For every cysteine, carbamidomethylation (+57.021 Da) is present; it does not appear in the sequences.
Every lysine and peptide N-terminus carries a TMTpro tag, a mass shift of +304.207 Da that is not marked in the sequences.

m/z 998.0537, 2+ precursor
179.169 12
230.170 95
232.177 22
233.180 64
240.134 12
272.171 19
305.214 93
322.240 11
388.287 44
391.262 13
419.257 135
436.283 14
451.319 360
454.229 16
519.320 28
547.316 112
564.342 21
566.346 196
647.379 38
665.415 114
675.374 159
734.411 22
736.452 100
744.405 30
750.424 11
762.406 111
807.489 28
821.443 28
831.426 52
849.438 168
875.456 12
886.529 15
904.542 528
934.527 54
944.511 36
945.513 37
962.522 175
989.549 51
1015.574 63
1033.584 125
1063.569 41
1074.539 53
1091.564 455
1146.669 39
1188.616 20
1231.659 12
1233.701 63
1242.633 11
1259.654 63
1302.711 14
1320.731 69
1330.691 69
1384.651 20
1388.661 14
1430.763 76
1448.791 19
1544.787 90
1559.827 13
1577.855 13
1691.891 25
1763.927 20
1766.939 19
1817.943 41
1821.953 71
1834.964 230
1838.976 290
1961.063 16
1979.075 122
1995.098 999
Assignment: NQQSSIEPAAVDK
Est. probability: 0.99
Could also be: n/a
PTMs: only the fixed ones
Cleavages seen: 12 of 12
Protein match: Protein ADP-ribosylarginine hydrolase-like protein 1 isoform X1 (ADPRHL1, A0A9F5MPV3)
Location: 856-868
Taxon: Python bivittatus
Stretches of unproven order: none
Ion assignments: {"240.134": "int. PAA", "305.214": "intact tag", "391.262": "a1", "419.257": "b1", "451.319": "y1", "454.229": "int. PAAVD", "519.320": "a2", "547.316": "b2", "566.346": "y2", "647.379": "a3", "665.415": "y3", "675.374": "b3", "734.411": "a4", "736.452": "y4", "762.406": "b4", "807.489": "y5", "821.443": "a5", "831.426": "b5-H2O", "849.438": "b5", "886.529": "y6-H2O", "904.542": "y6", "934.527": "a6", "944.511": "b6-H2O", "945.513": "b6-H2O isotope", "962.522": "b6", "1015.574": "y7-H2O", "1033.584": "y7", "1063.569": "a7", "1074.539": "b7-NH3", "1091.564": "b7", "1146.669": "y8", "1188.616": "b8", "1231.659": "a9", "1233.701": "y9", "1242.633": "b9-NH3", "1259.654": "b9", "1302.711": "y10-H2O", "1320.731": "y10", "1330.691": "b10", "1448.791": "y11", "1544.787": "b12", "1559.827": "y12-NH3", "1995.098": "precursor"}

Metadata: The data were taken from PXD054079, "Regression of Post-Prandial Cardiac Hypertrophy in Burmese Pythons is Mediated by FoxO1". Species: Python bivittatus. Experimental condition: material: heart ventricle tissue; mixed: pooled feeding timepoints (TMT multiplex). The proteins were cleaved with trypsin. What were the spectra measured on? Q Exactive HF-X. Charge deconvolution was applied to those fragments whose charge was readable.